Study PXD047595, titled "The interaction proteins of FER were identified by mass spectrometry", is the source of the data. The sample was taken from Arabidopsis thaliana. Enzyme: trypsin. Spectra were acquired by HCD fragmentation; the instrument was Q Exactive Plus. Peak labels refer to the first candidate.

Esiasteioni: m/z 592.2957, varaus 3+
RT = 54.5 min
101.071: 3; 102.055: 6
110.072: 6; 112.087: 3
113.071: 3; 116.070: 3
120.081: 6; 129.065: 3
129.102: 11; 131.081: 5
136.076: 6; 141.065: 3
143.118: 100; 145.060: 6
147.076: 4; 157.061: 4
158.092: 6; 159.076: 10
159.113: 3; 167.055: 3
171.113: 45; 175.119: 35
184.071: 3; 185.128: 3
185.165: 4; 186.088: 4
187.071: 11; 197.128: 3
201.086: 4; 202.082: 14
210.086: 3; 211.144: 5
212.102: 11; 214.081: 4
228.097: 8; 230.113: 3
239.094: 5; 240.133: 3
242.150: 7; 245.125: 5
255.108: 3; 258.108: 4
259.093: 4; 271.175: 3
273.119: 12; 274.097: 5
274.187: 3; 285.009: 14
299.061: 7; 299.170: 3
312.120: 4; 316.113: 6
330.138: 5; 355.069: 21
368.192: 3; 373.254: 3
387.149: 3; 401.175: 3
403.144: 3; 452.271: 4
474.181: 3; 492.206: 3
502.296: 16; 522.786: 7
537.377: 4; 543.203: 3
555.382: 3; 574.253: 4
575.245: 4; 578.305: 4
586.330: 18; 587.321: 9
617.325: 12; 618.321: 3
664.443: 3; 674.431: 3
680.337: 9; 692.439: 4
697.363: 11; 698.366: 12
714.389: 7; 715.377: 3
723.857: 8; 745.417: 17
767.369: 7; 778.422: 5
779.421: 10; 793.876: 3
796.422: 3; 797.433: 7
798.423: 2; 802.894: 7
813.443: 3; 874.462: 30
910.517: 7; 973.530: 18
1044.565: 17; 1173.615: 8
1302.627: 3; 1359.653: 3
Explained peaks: imm E = 102.055, imm R-NH3 = 112.087, int(AS-CO) = 131.081, int(AS-H2O) = 141.065, a2 = 143.118, int(SG) = 145.060, y1-NH3 = 158.092, int(AS) = 159.076, b2 = 171.113, y1 = 175.119, int(GE) = 187.071, int(EA) = 201.086, b3 = 242.150, int(EE) = 259.093, y2 = 274.187, int(GEE) = 316.113, y3 = 373.254, int(GEEA) = 387.149, int(SGEE) = 403.144, y4 = 502.296, y9++ = 522.786, y10-H2O++ = 578.305, y5 = 617.325, y12++ = 680.337, y13++ = 723.857, y6 = 745.417, y14++ = 767.369, y15-H2O++ = 793.876, y15++ = 802.894, y7 = 874.462, y8 = 973.530, y9 = 1044.565, y10 = 1173.615
Sequences that fit:
* AVASSGEEAVEKDEVVR	highly likely
PTMs: none
Elemental formula: C73H123N21O30
Explained intensity: 54%
Cleavages seen: 14 of 16
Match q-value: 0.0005
Precursor neutral mass: 1773.865 Da